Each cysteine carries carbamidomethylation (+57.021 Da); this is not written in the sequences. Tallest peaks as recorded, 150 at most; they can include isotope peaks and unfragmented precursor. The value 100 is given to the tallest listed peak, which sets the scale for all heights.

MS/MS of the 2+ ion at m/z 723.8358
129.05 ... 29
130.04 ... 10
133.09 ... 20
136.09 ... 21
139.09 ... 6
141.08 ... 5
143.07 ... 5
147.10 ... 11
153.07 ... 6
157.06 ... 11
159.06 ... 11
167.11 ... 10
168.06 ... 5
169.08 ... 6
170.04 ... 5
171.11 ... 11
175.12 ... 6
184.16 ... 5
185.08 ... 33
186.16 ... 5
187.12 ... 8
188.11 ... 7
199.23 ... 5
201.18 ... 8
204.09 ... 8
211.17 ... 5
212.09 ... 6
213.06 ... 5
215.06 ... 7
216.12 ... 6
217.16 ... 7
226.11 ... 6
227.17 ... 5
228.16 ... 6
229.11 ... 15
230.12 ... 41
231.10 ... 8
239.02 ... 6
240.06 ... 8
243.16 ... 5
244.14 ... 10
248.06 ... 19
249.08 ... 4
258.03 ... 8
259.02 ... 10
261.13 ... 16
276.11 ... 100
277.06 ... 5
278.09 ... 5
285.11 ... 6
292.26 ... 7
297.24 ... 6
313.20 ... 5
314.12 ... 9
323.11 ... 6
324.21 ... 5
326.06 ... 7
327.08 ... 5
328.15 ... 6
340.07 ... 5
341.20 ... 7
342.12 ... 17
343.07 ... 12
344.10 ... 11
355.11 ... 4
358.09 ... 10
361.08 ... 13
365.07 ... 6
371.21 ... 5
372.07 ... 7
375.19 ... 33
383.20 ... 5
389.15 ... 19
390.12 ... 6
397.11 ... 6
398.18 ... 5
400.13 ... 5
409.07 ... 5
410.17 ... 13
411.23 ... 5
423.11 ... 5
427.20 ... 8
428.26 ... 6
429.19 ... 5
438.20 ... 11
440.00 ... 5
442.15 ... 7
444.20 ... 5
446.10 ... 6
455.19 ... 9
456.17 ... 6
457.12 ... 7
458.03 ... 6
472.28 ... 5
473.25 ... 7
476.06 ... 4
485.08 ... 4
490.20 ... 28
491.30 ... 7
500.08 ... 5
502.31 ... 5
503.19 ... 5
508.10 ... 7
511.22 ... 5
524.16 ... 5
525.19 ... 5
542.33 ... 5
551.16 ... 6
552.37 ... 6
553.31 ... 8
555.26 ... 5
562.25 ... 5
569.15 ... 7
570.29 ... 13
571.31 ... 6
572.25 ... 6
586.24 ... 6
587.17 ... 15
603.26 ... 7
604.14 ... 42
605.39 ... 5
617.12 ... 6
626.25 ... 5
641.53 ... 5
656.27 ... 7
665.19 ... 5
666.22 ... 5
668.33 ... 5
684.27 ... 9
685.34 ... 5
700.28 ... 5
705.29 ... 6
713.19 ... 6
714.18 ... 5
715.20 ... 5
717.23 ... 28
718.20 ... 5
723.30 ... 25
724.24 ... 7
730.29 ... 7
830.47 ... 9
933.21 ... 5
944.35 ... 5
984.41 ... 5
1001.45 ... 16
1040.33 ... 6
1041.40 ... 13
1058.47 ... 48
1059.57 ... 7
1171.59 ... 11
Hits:
1) CDIGGNLLNN(+0.98)NNK (strong)
Error: +0.1 ppm | Measured neutral mass: 1445.657 Da
Peak identities:
ion	m/z
y1+	147.10
y2+	261.13
y3+	375.19
y4+	490.20
y5+	604.14
y6+	717.23
y7+	830.47
y9+	1001.45
y10+	1058.47
y11+	1171.59
b2+	276.11
b3+	389.15
b4+	446.10
b6+	617.12
b7+	730.29
y1-H2O+	129.05
y2-H2O+	243.16
y2-NH3+	244.14
y3-NH3+	358.09
y5-NH3+	587.17
y6-NH3+	700.28
y9-NH3+	984.41
b2-H2O+	258.03
b2-NH3+	259.02
b5-H2O+	485.08
a1+	133.09
a2+	248.06
a3+	361.08
b3+ isotope	390.12
y4+ isotope	491.30
y6+ isotope	718.20
y10+ isotope	1059.57

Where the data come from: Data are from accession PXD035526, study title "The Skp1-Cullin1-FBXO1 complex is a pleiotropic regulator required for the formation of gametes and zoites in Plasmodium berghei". The sample analysed here came from Plasmodium berghei anka. The sample: strain: ANKA; extract: anti-HA co-immunoprecipitation. Fragment masses are of low resolution, good to about 0.5 m/z.